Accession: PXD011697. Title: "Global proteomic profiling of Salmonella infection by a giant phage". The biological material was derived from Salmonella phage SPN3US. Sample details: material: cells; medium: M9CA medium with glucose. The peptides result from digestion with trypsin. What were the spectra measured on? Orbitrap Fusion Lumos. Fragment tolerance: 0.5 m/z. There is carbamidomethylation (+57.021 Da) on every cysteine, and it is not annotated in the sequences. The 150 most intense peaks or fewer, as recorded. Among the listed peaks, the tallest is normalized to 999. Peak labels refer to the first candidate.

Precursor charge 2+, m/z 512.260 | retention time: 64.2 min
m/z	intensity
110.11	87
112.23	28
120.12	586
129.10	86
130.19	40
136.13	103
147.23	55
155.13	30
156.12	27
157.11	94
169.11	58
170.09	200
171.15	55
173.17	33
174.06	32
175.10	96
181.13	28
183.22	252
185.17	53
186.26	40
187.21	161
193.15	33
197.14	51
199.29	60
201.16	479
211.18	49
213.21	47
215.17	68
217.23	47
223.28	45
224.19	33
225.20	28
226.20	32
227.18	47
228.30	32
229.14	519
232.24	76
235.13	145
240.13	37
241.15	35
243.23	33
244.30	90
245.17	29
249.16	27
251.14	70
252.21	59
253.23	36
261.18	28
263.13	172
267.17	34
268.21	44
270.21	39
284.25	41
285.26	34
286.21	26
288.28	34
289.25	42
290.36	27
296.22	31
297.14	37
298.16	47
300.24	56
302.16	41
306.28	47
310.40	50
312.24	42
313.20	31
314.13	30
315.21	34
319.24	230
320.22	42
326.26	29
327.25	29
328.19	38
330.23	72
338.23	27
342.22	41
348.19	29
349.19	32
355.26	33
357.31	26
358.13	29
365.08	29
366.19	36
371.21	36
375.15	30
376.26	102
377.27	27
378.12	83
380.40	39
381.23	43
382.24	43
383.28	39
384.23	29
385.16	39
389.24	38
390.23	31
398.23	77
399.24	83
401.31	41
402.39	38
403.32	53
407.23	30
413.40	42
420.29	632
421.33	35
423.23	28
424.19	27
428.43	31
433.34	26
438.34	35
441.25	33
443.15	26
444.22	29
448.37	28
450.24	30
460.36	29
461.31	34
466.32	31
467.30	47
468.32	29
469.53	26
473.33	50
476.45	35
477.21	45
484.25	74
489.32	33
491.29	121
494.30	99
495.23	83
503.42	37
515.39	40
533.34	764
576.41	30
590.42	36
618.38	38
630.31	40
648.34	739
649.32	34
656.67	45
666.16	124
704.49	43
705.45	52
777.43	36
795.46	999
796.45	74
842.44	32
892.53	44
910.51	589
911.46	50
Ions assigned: imm. F at 120.12 | y1-18 at 157.11 | y1 at 175.10 | a2 at 201.16 | b2-18 at 211.18 | b2 at 229.14 | y2 at 232.24 | y3 at 319.24 | b3 at 376.26 | b3 iso1 at 377.27 | y4 at 420.29 | y4 iso1 at 421.33 | b4 at 491.29 | y5-18 at 515.39 | y5 at 533.34 | y6 at 648.34 | y6 iso1 at 649.32 | b6 at 705.45 | y7-18 at 777.43 | y7 at 795.46 | y7 iso1 at 796.45 | y8 at 910.51 | y8 iso1 at 911.46
Likeliest peptide: LDFDLTSGR 99%
PTMs: none; Monoisotopic mass: 1022.5033 Da; Cleavages seen: 8 of 8; Observed mass: 1022.505 Da